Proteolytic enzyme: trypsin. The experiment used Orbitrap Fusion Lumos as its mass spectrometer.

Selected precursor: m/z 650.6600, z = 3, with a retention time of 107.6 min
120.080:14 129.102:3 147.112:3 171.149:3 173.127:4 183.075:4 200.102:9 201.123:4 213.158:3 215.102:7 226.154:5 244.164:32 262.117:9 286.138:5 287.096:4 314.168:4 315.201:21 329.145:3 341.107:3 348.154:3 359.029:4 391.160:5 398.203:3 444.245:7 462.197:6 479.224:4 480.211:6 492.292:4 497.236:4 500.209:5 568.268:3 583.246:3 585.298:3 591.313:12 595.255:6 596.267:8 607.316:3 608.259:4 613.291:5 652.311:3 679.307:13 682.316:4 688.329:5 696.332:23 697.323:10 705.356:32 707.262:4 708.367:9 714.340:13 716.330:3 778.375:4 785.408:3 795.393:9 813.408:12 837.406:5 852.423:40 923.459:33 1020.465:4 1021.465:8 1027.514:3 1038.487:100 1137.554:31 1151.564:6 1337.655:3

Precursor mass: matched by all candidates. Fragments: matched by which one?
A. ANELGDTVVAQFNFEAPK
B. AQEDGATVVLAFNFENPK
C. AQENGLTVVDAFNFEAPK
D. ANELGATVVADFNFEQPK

It is C, AQENGLTVVDAFNFEAPK. b and y ions matched: 7 for A, 4 for B, 16 for C and 2 for D.

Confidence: confident
Ions assigned: 120.080 Imm-F | 129.102 y1-H2O | 147.112 y1 | 173.127 int. TV-CO | 183.075 b2-NH3 | 200.102 b2 | 201.123 int. TV | 215.102 int. VD | 226.154 y2-H2O | 244.164 y2 | 262.117 int. FN | 286.138 int. VDA | 314.168 int. VVD | 315.201 y3 | 329.145 b3 | 348.154 int. FEA | 391.160 int. NFE | 444.245 y4 | 462.197 int. NFEA | 500.209 b5 | 585.298 a6 | 591.313 y5 | 596.267 b6-NH3 | 613.291 b6 | 688.329 y6-NH3 | 696.332 b7-H2O | 705.356 y6 | 714.340 b7 | 785.408 a8 | 795.393 b8-H2O | 813.408 b8 | 852.423 y7 | 923.459 y8 | 1021.465 y9-NH3 | 1038.487 y9 | 1137.554 y10